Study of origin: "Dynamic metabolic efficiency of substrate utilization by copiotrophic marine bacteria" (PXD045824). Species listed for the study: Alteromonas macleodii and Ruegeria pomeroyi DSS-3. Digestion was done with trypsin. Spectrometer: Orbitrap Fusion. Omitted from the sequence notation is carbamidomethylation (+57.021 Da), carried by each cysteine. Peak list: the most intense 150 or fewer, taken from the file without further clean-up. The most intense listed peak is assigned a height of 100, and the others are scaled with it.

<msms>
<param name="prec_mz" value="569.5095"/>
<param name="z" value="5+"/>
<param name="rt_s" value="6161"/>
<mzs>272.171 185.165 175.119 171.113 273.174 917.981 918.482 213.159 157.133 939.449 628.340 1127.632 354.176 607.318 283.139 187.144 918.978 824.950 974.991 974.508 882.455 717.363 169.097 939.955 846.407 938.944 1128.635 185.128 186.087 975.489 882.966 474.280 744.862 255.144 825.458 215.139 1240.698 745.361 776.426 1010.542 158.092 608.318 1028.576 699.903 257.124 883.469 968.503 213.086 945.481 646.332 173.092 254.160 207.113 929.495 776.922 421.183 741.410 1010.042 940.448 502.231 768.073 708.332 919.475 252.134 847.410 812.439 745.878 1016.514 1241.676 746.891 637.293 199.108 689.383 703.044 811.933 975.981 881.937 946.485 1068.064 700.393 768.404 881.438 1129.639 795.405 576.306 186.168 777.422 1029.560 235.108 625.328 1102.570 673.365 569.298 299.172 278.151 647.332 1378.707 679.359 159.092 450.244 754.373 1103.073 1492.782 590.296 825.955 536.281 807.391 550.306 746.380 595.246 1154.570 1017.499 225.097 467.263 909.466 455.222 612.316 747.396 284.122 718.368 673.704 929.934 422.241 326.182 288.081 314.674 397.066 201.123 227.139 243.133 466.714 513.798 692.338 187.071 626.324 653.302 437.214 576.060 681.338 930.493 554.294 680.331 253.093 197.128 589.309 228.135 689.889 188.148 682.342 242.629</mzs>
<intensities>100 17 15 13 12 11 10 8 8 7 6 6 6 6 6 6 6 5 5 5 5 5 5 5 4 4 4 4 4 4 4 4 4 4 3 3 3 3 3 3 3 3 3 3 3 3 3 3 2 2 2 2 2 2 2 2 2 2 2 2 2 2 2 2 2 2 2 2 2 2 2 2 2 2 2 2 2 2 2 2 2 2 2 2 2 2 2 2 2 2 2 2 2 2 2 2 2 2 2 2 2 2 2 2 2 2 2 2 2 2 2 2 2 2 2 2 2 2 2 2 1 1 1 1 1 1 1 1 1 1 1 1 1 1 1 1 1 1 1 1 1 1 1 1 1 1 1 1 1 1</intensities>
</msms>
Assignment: VATPANAIADGVDHIVVGRPVVHAPDPR
How sure: 60%
Runners-up: none of these - 40%
Identified fragments: 272.171 y_2, 175.119 y_1, 171.113 b_2, 273.174 y_2 M+1, 354.176 int(PANA), 607.318 b_7-H2O, 283.139 int(PAN), 255.144 y_2-NH3, 158.092 y_1-NH3, 608.318 b_7-H2O M+1, 699.903 y_13(2+), 257.124 int(ANA), 254.160 y_2-H2O, 421.183 int(HAPD), 625.328 b_7, 299.172 int(NAI), 278.151 y_5(2+), 536.281 b_6-H2O, 467.263 int(PANAI), 284.122 int(APD), 422.241 b_5-H2O, 554.294 b_6, 242.629 y_4(2+)